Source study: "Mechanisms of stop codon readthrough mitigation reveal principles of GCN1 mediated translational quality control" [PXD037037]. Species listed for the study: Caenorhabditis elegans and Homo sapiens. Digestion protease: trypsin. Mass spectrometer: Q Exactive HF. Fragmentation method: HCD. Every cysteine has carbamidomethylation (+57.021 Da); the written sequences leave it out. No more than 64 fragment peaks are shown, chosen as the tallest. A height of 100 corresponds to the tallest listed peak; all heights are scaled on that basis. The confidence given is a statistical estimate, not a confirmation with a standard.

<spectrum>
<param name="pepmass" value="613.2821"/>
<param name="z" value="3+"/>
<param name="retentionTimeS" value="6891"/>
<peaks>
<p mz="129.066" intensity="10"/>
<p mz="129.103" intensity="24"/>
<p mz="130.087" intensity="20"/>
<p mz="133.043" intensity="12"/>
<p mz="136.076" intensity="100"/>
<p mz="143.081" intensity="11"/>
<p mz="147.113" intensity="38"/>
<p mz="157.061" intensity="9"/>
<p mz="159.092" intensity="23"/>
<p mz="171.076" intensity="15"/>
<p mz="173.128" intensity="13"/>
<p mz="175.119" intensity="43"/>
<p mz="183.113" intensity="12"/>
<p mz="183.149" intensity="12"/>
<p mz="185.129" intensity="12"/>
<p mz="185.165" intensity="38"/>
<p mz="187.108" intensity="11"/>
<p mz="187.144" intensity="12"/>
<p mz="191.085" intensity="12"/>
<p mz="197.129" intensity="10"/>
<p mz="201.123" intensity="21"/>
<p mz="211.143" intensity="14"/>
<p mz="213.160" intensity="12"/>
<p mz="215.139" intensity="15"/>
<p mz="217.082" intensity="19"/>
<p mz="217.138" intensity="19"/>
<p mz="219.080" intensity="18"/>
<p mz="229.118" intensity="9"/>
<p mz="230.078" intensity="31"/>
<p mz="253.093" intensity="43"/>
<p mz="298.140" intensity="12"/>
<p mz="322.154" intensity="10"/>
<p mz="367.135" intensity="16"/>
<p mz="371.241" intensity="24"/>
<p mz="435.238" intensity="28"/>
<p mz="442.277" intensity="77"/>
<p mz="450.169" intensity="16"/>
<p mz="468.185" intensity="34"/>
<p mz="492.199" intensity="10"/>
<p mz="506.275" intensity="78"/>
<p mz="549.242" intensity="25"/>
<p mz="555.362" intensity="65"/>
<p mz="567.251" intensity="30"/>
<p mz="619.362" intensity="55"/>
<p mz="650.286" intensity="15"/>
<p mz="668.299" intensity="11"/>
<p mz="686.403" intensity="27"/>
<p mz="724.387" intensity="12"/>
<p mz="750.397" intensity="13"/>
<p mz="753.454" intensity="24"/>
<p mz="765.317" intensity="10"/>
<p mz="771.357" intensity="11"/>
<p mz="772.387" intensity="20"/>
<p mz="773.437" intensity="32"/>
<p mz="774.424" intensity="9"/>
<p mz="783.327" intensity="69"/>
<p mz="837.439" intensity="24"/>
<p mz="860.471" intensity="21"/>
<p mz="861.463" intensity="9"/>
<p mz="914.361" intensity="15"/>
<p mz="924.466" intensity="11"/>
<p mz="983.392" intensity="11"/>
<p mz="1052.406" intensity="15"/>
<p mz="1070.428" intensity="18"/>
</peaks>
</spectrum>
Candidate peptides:
- DHNTVTDMSSMIALM(+15.99)R, 99%
Theoretical neutral mass: 1836.8168 Da; Backbone bonds with an ion: 14 of 15; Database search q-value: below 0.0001; Protein match: Putative phospholipase B-like 1 (Y37D8A.2, Q9XWV2); Protein positions: 424-439; Precursor neutral mass: 1836.824 Da; Stretches of unproven order: D1-H2
Explained peaks: y1 (175.119), y2 (322.154), y3 (435.238), y4 (506.275), y5 (619.362), y6 (750.397), y7 (837.439), y8 (924.466), b2 (253.093), b3 (367.135), b4 (468.185), b5 (567.251), b6 (668.299), b7 (783.327), b8 (914.361), y3-64 (371.241), y4-64 (442.277), y5-64 (555.362), y6-64 (686.403), y7-64 (773.437), y8-64 (860.471), b4-18 (450.169), b5-18 (549.242), b6-18 (650.286), b7-18 (765.317), b9-18 (983.392), b9-18^2 (492.199), b10-18 (1070.428)